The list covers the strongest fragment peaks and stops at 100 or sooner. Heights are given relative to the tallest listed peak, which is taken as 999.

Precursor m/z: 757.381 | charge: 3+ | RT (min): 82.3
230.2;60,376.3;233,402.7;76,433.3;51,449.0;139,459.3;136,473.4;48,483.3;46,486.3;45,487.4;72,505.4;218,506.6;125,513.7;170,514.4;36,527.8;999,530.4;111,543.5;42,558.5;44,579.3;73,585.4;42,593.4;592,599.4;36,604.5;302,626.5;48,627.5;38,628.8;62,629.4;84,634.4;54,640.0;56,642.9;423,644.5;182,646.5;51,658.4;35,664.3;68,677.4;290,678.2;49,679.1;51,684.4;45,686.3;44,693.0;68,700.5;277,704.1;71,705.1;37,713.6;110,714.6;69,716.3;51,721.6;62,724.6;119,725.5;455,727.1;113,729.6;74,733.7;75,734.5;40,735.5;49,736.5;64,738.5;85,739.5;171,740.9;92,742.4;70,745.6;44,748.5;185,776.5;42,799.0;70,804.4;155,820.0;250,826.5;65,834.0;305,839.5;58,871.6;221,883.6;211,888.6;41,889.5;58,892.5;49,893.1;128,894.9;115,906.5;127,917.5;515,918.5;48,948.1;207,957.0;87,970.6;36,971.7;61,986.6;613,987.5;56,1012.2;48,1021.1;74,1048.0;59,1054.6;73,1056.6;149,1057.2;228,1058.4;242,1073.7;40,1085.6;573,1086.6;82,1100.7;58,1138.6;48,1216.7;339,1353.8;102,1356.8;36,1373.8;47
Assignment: (+229.16)-NDANC(+57.02)IHMVDN(-17.03)GIVEK(+229.16) - likely, 70%
Fragment ions: y_1 (376.3), b_2 (459.3), y_2-H2O (487.4), y_2 (505.4), b_7++ (527.8), b_3 (530.4), y_8++ (543.5), b_8++ (593.4), y_3 (604.5), b_4-H2O (626.5), b_9++ (642.9), b_4 (644.5), y_10++ (677.4), b_10++ or y_4-NH3 (700.5), b_5 (804.4), b_13++ (834.0), y_6 (871.6), b_14++ (883.6), a_6 (889.5), y_14++ (906.5), b_6 (917.5), b_6 iso1 (918.5), b_15++ (948.1), y_7 (986.6), y_7 iso1 (987.5), b_7 (1054.6), y_8 (1085.6), y_8 iso1 (1086.6), y_9 (1216.7), y_10 (1353.8)

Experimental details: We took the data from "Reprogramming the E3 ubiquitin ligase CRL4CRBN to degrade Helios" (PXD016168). The sample was obtained from Homo sapiens. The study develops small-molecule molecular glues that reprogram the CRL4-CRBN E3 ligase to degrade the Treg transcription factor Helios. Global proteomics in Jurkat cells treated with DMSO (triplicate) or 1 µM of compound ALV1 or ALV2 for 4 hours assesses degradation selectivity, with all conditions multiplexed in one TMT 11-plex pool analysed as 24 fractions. The sample: run type: fraction series; strain: Jurkat; material: cells; health: T-cell acute lymphoblastic leukemia cell line; time: 4 hours; tmt channels: vehicle (DMSO) x3, ALV1 1 µM, ALV2 1 µM; fraction: 17. Enzyme: trypsin. Spectra were recorded on Orbitrap Fusion Lumos using CID fragmentation. MS2 resolution: low (0.5 m/z tolerance).